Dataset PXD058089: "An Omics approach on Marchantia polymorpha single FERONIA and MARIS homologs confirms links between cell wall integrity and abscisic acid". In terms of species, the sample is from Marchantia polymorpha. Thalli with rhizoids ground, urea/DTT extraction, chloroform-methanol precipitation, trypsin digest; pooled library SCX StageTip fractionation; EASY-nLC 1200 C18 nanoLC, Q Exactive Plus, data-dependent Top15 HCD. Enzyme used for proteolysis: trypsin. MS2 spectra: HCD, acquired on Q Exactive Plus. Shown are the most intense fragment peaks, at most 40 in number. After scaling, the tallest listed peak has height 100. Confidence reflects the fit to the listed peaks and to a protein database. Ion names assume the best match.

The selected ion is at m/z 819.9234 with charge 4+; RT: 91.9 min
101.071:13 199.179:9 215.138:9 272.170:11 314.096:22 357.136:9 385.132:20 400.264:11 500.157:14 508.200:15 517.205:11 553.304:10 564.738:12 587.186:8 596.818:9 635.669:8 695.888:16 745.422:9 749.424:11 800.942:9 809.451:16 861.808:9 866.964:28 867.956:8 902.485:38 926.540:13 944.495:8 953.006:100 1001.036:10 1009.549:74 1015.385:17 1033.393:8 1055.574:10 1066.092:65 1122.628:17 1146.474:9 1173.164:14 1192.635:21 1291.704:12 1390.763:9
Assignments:
953.006  y17(2+)
1009.549  y18(2+)
1066.092  y19(2+)
902.485  y16(2+)
866.964  y15(2+)
314.096  b3-18
1192.635  y10
385.132  b4-18
1015.385  b10-18
1122.628  y20(2+)
809.451  y14(2+)
695.888  y12(2+)
500.157  b5-18
1173.164  y21(2+)
101.071  imm Q
926.540  y8
1291.704  y11
272.170  y2
400.264  y3
1001.036  y18-17(2+)
1055.574  y9
596.818  y10(2+)
745.422  y13(2+)
1146.474  b11
215.138  internal-TL
1390.763  y12
800.942  y14-17(2+)
1033.393  b10
587.186  b6-18
944.495  y17-17(2+)
635.669  y17(3+)
Peptide matches:
* ESDADSAQQTLLITADQVVVHEGNILEKPR | 99%
Molecular formula: C139H230N40O51
Precursor mass error: +0.3 ppm
Explained intensity: 87%
Bonds covered: 16 of 29
Measured neutral mass: 3275.664 Da
Residues the ladder does not order: E1-Q9, G23-E27, P29-R30